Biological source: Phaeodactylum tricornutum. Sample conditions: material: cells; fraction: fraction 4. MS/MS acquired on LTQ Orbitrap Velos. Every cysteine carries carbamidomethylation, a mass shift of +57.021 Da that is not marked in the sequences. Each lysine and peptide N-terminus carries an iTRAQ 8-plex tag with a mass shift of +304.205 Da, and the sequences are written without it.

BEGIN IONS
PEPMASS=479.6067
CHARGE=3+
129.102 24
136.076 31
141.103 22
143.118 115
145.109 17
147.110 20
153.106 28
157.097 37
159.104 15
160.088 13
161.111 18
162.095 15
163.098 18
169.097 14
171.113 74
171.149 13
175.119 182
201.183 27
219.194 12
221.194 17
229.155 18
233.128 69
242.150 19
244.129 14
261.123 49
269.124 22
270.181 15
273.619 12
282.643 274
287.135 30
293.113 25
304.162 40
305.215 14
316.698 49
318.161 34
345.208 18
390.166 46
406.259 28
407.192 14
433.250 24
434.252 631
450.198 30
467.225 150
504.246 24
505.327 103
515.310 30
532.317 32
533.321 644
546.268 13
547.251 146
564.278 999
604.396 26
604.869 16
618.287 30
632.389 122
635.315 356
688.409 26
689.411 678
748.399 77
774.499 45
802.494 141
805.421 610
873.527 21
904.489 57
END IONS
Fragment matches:
* 175.12 = y1 +R
* 304.16 = y2 +E
* 467.23 = y3 +Y
* 564.28 = y4 +P
* 282.64 = y4^2
* 635.32 = y5 +A
* 318.16 = y5^2
* 748.40 = y6 +L
* 805.42 = y7 +G
* 904.49 = y8 +V
* 434.25 = b1 +E
* 533.32 = b2 +V
* 632.39 = b3 +V
* 689.41 = b4 +G
* 802.49 = b5 +L
* 873.53 = b6 +A
* 287.14 = y2-17
* 450.20 = y3-17
* 546.27 = y4-18
* 547.25 = y4-17
* 618.29 = y5-17
* 515.31 = b2-18
* 406.26 = a1
* 505.33 = a2
* 604.40 = a3
* 774.50 = a5
* 129.10 = internal-VG-28
* 141.10 = internal-AP-28
* 143.12 = internal-GL-28
* 157.10 = internal-VG
* 169.10 = internal-AP
* 171.11 = internal-GL
* 233.13 = internal-PY-28
* 242.15 = internal-GLA
* 261.12 = internal-PY
* 270.18 = internal-VGL
* 293.11 = internal-YE
* 390.17 = internal-PYE
* 136.08 = imm. Y
* 305.22 = whole tag
What it could be:
1) EVVGLAPYER: firm
PTMs: only the fixed ones
Formula: C58[13C]7H105N16[15N]O19
Matched intensity: 93%